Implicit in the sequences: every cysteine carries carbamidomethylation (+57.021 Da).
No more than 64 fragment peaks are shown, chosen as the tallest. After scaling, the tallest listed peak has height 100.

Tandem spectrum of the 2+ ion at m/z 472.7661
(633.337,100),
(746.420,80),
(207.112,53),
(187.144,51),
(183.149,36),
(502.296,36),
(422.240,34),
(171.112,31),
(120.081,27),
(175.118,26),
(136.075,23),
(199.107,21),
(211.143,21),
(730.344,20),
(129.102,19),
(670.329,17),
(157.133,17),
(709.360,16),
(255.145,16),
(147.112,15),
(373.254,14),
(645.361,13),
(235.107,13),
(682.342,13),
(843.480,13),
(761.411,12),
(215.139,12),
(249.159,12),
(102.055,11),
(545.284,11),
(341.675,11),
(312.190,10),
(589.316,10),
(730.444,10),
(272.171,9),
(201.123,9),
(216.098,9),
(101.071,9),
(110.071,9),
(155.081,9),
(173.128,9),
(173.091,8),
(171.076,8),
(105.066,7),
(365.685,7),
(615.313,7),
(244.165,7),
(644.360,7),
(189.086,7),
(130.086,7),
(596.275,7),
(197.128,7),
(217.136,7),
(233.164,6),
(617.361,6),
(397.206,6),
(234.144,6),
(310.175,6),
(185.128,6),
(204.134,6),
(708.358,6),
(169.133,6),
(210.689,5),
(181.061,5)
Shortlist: {"TPLMEVVR": "firm, 99%"}
Modifications: none
Monoisotopic mass: 943.5161 Da
Precursor mass error: +1.6 ppm
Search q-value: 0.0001
Fragment ions: 175.118 is y1, 373.254 is y3, 502.296 is y4, 633.337 is y5, 746.420 is y6, 843.480 is y7, 422.240 is y7^2, 199.107 is b2, 312.190 is b3, 171.112 is a2, 102.055 is imm E

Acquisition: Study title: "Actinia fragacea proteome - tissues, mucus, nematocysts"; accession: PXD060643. Species: Actinia fragacea. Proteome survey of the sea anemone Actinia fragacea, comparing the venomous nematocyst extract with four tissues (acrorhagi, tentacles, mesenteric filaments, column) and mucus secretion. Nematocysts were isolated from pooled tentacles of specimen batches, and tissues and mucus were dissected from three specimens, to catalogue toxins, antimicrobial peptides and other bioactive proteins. The protein sample was treated with trypsin for digestion. Instrument: Q Exactive HF.